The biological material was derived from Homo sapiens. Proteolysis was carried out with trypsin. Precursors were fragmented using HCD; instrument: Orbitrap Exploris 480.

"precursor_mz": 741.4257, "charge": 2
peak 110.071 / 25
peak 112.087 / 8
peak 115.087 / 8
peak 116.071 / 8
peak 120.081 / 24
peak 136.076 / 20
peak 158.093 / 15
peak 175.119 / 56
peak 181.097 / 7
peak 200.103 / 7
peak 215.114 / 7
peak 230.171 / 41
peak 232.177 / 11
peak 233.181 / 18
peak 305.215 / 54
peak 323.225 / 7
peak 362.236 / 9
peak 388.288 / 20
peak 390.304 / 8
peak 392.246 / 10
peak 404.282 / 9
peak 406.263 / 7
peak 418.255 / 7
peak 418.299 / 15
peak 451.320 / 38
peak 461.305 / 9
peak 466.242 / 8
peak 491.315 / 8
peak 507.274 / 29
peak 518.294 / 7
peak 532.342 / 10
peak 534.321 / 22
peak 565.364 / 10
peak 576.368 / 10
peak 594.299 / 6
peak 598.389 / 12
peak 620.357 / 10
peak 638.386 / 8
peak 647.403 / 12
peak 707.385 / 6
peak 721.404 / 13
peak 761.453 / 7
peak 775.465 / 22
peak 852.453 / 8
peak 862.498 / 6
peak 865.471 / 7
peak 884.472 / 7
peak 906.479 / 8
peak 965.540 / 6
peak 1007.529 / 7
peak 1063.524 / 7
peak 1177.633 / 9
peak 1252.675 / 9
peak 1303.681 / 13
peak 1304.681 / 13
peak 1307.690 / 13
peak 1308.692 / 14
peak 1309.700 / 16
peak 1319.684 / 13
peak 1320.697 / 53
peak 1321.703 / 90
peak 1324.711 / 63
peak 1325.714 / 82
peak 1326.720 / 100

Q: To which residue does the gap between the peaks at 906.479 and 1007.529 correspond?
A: The spacing comes out at 101.050. That corresponds to threonine (T), residue mass 101.048.

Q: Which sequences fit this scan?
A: [+304.2071]-GLTAQIQSFGR, 99%

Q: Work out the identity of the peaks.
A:
175.119: y1
305.215: whole tag
120.081: immonium F
775.465: b5
158.093: y1-NH3
647.403: b4
576.368: b3
362.236: b1
906.479: y8
466.242: y4
112.087: immonium R-NH3
215.114: y2-NH3
1007.529: y9
594.299: y5
707.385: y6